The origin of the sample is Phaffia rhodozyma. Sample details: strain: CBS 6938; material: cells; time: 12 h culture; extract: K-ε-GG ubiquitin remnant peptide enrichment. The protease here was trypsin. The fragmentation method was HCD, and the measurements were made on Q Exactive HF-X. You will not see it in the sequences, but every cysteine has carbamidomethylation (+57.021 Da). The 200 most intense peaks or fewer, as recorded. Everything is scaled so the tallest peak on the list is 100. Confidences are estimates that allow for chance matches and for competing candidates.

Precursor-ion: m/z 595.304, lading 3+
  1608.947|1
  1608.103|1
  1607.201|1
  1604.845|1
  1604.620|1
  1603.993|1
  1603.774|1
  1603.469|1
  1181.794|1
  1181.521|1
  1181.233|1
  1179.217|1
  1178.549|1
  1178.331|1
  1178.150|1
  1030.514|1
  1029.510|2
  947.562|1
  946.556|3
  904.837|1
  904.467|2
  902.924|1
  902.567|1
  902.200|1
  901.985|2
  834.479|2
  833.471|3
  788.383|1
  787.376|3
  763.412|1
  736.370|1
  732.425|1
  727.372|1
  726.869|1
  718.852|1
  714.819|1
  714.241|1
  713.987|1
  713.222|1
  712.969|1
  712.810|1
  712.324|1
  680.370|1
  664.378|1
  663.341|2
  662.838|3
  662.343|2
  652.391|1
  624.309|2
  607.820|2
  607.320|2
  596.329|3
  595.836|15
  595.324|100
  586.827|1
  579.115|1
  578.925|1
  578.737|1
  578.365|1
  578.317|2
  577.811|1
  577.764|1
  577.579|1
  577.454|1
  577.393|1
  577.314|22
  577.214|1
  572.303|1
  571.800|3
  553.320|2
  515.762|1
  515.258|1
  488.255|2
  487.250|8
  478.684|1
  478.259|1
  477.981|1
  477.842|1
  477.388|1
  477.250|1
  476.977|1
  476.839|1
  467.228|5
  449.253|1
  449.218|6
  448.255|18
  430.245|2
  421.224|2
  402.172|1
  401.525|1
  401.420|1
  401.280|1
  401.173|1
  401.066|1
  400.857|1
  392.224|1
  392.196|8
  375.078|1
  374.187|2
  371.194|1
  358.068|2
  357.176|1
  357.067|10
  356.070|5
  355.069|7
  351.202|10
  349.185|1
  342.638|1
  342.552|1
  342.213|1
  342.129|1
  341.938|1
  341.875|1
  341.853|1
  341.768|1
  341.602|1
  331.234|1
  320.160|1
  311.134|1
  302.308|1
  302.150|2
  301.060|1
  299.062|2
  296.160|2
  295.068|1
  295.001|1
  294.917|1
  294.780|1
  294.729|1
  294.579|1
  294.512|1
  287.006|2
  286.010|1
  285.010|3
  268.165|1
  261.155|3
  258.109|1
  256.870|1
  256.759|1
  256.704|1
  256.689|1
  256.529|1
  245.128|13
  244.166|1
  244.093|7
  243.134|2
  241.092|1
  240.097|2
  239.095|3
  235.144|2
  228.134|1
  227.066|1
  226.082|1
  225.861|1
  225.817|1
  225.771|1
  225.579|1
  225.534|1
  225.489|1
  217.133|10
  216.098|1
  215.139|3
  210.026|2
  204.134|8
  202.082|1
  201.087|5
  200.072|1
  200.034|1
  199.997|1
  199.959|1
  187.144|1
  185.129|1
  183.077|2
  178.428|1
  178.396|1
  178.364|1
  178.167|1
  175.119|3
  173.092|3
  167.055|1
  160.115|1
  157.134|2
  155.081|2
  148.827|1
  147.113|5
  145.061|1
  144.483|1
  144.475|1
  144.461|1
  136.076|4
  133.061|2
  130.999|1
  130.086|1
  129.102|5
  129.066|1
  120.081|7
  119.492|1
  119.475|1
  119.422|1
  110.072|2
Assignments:
y(1) +K: 147.113
y(2) +N: 261.155
y(4) +PE: 487.250
y(5) +H: 624.309
y(6) +Y: 787.376
y(7) +K(+114.04): 1029.510
y(7)++: 515.258
y(8)++ +I: 571.800
y(9)++ +A: 607.320
b(2) +EA: 201.087
y(1)-H2O: 129.102
y(1)-NH3: 130.086
y(10)-H2O++: 662.343
y(10)-NH3++: 662.838
y(11)-H2O++: 726.869
b(2)-H2O: 183.077
b(3)-H2O: 296.160
a(2): 173.092
imm H: 110.072
imm Y: 136.076
y(4) isotope: 488.255
y(7)++ isotope: 515.762
y(8)++ isotope: 572.303
y(9)++ isotope: 607.820
y(10)-NH3++ isotope: 663.341
y(11)-H2O++ isotope: 727.372
y(6) isotope: 788.383
y(7) isotope: 1030.514
Proposed peptide: EALEQAIK(+114.04)YHPENK
Conf.: near certain
PTMs: a diglycine remnant of ubiquitin on K8 | Elemental formula: C78H122N22O26 | Calculated monoisotopic mass: 1782.8901 Da | Intensity explained: 14% | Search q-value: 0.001 | From protein: 3-dehydrosphinganine reductase (A0A0F7SNX3) | Residues: 83-96 | Taxon: Phaffia rhodozyma | Measured neutral mass: 1782.890 Da